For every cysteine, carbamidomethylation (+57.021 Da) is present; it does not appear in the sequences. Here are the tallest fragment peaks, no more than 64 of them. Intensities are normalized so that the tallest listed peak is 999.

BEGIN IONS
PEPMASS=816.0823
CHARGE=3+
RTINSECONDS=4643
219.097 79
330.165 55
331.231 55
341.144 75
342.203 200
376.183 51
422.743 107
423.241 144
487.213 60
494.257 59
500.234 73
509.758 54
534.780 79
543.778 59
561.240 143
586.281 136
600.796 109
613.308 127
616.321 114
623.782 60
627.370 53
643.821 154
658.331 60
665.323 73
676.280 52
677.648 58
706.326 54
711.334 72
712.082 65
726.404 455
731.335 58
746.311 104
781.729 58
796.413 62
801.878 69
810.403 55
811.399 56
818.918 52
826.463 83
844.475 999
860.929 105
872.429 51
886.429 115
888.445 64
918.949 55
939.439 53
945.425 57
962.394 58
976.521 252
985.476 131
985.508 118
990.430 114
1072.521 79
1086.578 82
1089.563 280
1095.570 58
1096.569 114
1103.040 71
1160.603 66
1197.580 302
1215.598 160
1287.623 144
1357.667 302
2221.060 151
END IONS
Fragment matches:
331.231: y3
844.475: y8
422.743: y8(2+)
1089.563: y10
1160.603: y11
616.321: y12(2+)
860.929: y16(2+)
342.203: b3
613.308: b6
726.404: b7
886.429: b8
985.508: b9
1215.598: b11
1357.667: b13
826.463: y8-H2O
1072.521: y10-NH3
1197.580: b11-H2O
810.403: parent-NH3(3+)
330.165: int. VTE
Proposed sequence: LIDN(deam)GVLCVTEAANMPSTLDAIK (85%)
Mods: deamidation on N4; Monoisotopic mass: 2445.2131 Da; Matched intensity: 50%; Cleavages seen: 10 of 22; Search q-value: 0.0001; Observed mass: 2445.225 Da; Order not fixed by the main ion series: L1-D3, N4-V6, T10-E11, N14-M15, P16-D20, A21-K23

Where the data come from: Taxonomy: Flavobacterium johnsoniae. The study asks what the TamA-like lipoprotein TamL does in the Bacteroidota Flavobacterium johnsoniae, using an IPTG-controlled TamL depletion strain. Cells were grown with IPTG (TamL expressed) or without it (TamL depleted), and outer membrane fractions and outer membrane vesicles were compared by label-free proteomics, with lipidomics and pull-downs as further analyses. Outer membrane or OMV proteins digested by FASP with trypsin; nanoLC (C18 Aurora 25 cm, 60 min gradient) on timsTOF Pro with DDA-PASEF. Recorded for this sample: medium: CYE medium. The protein sample was treated with trypsin for digestion. Which instrument? timsTOF Pro.